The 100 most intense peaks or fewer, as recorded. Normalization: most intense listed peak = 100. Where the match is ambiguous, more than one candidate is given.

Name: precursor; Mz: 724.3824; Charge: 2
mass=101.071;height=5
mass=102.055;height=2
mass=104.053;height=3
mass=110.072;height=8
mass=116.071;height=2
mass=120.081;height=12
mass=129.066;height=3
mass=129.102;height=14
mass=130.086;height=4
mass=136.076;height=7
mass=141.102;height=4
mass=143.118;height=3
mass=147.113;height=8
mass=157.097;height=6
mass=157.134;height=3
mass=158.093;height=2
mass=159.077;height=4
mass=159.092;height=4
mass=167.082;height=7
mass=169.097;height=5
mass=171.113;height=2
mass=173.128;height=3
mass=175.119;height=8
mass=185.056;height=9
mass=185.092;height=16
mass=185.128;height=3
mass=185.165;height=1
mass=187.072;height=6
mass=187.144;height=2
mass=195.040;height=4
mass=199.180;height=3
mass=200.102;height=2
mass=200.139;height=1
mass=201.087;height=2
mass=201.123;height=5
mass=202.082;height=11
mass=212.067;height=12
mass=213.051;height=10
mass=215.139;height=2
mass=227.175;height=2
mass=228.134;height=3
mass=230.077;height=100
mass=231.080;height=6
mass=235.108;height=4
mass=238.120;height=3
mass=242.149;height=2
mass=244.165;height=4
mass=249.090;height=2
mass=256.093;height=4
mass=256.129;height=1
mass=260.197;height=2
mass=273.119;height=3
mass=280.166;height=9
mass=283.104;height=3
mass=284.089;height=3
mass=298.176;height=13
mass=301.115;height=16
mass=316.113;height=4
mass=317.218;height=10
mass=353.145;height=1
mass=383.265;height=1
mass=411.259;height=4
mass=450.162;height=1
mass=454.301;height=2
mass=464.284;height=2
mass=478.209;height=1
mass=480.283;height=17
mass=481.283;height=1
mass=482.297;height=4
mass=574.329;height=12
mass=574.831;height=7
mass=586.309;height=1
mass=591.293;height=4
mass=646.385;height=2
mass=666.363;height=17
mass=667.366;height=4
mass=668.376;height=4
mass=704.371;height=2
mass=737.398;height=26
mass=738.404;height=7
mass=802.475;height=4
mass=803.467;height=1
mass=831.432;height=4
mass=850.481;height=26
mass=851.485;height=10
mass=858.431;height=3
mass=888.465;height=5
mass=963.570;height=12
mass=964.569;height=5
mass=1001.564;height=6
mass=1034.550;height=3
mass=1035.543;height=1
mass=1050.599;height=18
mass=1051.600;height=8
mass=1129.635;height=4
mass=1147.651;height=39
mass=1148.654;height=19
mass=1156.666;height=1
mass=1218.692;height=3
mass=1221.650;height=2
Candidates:
1) DNAPSILAWYGLK | 0.99
Mods: none; Formula: C68H102N16O19; Matched intensity: 79%; Cleavages seen: 11 of 12; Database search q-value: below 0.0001; Taxon: Myxococcus xanthus; Precursor neutral mass: 1446.750 Da; Order not shown by the fragments: D1-N2
Ion assignments:
230.077 → b2
1147.651 → y10
850.481 → y7
737.398 → y6
1148.654 → y10+i
1050.599 → y9
480.283 → y4
666.363 → y5
301.115 → b3
185.092 → PS internal
129.102 → y1-H2O
298.176 → PSI internal
574.329 → y10²⁺
963.570 → y8
212.067 → b2-H2O
202.082 → a2
851.485 → y7+i
317.218 → y3
213.051 → b2-NH3
280.166 → PSI-H2O internal
1051.600 → y9+i
147.113 → y1
136.076 → immonium Y
738.404 → y6+i
574.831 → y10²⁺+i
167.082 → PS-H2O internal
157.097 → PS-CO internal
231.080 → b2+i
169.097 → AP internal
964.569 → y8+i
201.123 → SI internal
668.376 → PSILAW internal
130.086 → y1-NH3
482.297 → PSILA internal
159.092 → immonium W
667.366 → y5+i
141.102 → AP-CO internal
411.259 → PSIL internal
1129.635 → y10-H2O
185.128 → LA internal
273.119 → a3
173.128 → SI-CO internal
199.180 → IL-CO internal
143.118 → GL-CO internal
157.134 → LA-CO internal
284.089 → b3-NH3
283.104 → b3-H2O
1218.692 → y11
238.120 → APS-H2O internal
227.175 → IL internal
260.197 → y2
171.113 → GL internal
481.283 → y4+i
256.129 → APS internal
478.209 → AWYG internal

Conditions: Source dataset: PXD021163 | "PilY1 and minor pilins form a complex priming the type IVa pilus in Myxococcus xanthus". Biological source: Myxococcus xanthus DK 1622. Sample details: strain: DK1622 derivative. The protease used was trypsin. Recorded on Q Exactive.